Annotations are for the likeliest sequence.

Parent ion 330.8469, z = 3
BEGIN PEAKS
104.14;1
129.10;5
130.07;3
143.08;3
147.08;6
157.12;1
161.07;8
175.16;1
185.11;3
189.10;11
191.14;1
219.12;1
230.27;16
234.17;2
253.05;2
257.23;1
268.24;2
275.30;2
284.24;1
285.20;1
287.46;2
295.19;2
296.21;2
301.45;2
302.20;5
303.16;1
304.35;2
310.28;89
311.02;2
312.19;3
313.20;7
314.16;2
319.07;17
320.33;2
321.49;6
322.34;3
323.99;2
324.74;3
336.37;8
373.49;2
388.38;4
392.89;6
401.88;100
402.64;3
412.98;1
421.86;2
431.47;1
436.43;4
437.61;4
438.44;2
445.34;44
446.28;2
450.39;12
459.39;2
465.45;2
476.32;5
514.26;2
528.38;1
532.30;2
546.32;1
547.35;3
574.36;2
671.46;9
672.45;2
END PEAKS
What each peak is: 147.08 is y1, 189.10 is b2, 230.27 is y4(2+), 320.33 is b3, 336.37 is y6(2+), 388.38 is y3, 401.88 is y7(2+), 445.34 is y8(2+), 459.39 is y4, 532.30 is b5, 671.46 is y6, 672.45 is y6 iso1
Putative IDs:
#1 TSMPDALKK (prob. 99%)
Mods: none
Elemental formula: C42H75N11O14S
Matched intensity: 46%
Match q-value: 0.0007
From protein: Cell division protein FtsZ (ftsZ, A0A1M5TTR4)
Position in protein: 178-186
Neutral mass: 989.519 Da
Order taken from the database: P4-D5, L7-K8

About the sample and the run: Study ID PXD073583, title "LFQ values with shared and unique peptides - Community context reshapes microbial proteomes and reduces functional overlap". The sample: medium: YCFA medium. Enzyme used for proteolysis: trypsin. The data were collected using CID fragmentation. Fragment tolerance: 0.5 m/z.